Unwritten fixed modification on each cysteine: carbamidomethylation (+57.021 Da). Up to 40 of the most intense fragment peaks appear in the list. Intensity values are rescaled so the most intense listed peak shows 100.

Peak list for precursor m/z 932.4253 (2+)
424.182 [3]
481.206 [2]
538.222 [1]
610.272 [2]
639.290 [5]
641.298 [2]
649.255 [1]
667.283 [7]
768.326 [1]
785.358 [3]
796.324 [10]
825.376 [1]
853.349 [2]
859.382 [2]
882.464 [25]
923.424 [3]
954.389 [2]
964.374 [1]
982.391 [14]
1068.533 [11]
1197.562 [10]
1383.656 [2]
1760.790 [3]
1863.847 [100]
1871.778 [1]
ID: FFEGWEGEPEGQLNPK, 0.90
Precursor mass error: -6.2 ppm
Intensity explained: 93%
Backbone bonds with an ion: 7 of 15
Protein: tRNA-binding domain-containing protein (PDIGIT_LOCUS1919, A0A9W4XHN4)
Location: 447-462
Measured neutral mass: 1862.836 Da
Order taken from the database: P9-K16
Matched peaks: 882.46 y8; 1068.53 y10; 1197.56 y11; 1383.66 y12; 785.36 y14^2; 424.18 b3; 481.21 b4; 667.28 b5; 796.32 b6; 853.35 b7; 982.39 b8; 964.37 b8-H2O; 639.29 a5; 954.39 a8; 923.42 p-H2O^2; 1863.85 p

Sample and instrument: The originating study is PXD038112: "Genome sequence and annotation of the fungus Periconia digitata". Taxon: Periconia digitata. Conditions of this sample: strain: Y3 (CNCM I-4278); material: mycelium. The proteins had been digested by trypsin. Measured on timsTOF Pro.